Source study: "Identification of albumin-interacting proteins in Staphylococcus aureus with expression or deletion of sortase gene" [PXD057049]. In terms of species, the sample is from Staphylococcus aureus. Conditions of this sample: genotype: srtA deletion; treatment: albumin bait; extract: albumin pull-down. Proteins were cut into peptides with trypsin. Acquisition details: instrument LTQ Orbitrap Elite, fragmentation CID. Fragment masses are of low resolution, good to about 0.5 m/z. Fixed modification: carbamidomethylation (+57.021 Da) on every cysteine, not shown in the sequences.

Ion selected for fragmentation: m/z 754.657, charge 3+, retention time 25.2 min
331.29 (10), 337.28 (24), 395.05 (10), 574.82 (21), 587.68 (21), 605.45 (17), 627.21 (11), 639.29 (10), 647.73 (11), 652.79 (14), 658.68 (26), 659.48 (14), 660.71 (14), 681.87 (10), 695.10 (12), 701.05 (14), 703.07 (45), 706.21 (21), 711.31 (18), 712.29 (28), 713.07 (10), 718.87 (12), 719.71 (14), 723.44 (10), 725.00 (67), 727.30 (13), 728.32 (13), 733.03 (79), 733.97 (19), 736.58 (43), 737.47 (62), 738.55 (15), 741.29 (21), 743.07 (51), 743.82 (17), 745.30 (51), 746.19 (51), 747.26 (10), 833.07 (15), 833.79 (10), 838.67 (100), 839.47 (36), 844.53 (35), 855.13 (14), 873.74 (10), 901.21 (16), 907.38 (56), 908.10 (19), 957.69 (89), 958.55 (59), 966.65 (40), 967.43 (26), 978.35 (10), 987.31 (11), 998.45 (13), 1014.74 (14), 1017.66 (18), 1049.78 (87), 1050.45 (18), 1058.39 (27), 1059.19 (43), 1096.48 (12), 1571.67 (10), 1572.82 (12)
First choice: unidentified
Observed mass: 2260.949 Da